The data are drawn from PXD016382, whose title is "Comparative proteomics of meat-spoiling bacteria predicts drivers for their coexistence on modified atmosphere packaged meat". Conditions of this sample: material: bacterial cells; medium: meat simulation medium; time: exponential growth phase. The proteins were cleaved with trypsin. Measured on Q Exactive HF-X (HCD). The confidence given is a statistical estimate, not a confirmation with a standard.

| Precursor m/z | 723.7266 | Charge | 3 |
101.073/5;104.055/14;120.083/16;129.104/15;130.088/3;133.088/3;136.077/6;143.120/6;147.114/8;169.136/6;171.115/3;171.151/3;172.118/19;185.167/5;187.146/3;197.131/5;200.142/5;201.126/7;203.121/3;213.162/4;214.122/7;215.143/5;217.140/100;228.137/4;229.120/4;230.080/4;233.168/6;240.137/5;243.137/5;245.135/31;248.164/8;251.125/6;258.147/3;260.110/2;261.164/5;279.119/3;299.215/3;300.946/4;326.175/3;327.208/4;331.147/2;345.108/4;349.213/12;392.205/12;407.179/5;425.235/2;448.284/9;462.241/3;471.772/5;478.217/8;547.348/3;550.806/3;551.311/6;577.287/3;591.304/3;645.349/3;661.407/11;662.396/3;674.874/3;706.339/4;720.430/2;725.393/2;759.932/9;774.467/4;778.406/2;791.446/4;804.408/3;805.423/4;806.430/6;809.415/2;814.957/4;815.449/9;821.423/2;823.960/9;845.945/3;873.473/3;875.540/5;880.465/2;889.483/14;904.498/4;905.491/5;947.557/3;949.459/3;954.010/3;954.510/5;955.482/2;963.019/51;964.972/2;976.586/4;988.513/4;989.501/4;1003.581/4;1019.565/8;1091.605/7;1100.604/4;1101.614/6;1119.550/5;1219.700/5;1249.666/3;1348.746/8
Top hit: MIFMQAVEKDTTINVVTTK (confidence 99%)
Modified residues: none
Mass error: +16.5 ppm
Explained intensity: 72%
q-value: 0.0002
Protein: DNA topoisomerase 4 subunit A (parC, A0AAW9JUK9)
Residues: 754-772
Measured neutral mass: 2168.158 Da
Interpreted peaks: y1 +K 147.114; y2 +T 248.164; y3 +T 349.213; y4 +V 448.284; y5 +V 547.348; y6 +N 661.407; y8 +TI 875.540; y9 +T 976.586; y10 +D 1091.605; y11 +K 1219.700; y12 +E 1348.746; y12^2 674.874; y14^2 +AV 759.932; y15^2 +Q 823.960; y16^2 +M 889.483; y17^2 +F 963.019; y18^2 +I 1019.565; b2 +MI 245.135; b3 +F 392.205; b7 821.423; y1-18 129.104; y1-17 130.088; y15-18^2 814.957; y15-17^2 815.449; y16-18^2 880.465; y17-18^2 954.010; y17-17^2 954.510; a2 217.140; internal AV-28 143.120; internal AV 171.115; internal TI-28 187.146; internal TI-18 197.131; internal IN-28 200.142; internal VT 201.126; internal NV 214.122; internal TI 215.143; internal IN 228.137; internal VE 229.120; internal IF-28 233.168; internal EK-18 240.137; internal FM-28 251.125; internal EK 258.147; internal MQ 260.110; internal IF 261.164; internal FM 279.119; internal INV 327.208; internal MQA 331.147; internal FMQ 407.179; internal FMQA 478.217; imm. Q 101.073; imm. M 104.055; imm. F 120.083